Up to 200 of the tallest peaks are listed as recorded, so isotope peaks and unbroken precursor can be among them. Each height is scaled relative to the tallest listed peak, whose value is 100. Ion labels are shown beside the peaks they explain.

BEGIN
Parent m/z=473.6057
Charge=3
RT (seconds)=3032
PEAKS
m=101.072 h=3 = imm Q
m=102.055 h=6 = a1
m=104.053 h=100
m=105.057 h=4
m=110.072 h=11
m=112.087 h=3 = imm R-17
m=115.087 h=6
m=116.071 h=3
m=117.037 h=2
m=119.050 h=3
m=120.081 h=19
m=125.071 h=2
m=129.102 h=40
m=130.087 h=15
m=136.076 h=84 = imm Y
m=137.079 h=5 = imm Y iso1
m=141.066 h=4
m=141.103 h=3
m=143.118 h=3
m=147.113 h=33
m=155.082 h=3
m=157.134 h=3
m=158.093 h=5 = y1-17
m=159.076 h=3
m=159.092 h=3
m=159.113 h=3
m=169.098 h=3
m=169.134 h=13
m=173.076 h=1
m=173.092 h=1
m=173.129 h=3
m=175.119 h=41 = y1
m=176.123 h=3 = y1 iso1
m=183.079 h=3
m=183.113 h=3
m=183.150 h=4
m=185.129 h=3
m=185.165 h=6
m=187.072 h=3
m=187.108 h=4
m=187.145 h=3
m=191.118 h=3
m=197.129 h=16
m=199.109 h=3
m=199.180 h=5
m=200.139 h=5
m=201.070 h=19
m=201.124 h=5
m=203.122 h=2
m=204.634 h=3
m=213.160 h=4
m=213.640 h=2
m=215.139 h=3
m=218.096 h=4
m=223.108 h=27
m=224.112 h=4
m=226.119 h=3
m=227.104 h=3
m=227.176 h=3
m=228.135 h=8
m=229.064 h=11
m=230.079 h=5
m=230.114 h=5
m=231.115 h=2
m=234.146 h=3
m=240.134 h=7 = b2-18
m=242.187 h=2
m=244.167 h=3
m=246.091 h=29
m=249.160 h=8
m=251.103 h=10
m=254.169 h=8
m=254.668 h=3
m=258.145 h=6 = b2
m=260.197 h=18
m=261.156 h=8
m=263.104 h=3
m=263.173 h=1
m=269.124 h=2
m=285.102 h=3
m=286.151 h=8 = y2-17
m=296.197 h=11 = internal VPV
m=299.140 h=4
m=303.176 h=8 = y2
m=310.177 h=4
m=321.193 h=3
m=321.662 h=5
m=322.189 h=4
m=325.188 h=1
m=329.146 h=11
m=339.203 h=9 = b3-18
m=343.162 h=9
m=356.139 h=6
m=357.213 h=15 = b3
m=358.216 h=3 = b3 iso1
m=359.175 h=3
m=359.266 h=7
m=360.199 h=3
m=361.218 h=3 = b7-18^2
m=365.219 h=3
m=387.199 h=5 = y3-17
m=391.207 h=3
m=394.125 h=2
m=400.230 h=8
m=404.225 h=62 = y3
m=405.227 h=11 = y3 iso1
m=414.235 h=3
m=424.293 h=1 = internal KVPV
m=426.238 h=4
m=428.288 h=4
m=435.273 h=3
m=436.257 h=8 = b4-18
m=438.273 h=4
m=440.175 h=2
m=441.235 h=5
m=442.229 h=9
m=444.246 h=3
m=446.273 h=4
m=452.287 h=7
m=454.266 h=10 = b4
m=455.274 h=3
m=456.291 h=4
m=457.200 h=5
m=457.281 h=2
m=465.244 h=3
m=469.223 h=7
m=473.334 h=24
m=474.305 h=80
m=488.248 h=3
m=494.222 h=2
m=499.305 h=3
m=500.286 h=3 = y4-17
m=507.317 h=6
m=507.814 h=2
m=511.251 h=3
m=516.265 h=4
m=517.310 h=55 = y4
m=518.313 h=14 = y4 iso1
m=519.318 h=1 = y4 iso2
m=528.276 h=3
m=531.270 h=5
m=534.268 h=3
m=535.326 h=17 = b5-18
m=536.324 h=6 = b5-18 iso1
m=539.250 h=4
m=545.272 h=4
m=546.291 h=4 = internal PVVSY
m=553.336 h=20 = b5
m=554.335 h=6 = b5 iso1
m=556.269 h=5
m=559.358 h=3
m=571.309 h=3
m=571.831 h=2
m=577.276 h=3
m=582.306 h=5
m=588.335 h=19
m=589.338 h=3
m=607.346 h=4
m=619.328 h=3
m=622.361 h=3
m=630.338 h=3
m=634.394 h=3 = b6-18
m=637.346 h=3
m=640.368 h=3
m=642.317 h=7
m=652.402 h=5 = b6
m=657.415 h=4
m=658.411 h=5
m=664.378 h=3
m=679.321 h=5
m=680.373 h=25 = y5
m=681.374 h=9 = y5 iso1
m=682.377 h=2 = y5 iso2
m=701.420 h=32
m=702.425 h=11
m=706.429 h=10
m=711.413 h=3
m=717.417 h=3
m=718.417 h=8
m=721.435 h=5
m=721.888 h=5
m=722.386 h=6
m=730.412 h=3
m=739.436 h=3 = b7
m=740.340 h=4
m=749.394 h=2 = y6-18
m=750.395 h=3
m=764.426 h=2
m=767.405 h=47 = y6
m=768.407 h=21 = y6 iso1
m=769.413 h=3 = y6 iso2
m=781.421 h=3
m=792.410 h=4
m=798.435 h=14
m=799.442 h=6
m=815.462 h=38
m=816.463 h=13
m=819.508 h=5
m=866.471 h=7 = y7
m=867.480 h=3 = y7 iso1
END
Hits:
1) EKVPVVSYITQR (prob. 50%)
2) EKVPVVSYLTQR (prob. 50%)

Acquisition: This one is from Myxococcus xanthus DK 1622. The sample was digested using trypsin. The instrument in this experiment was Q Exactive.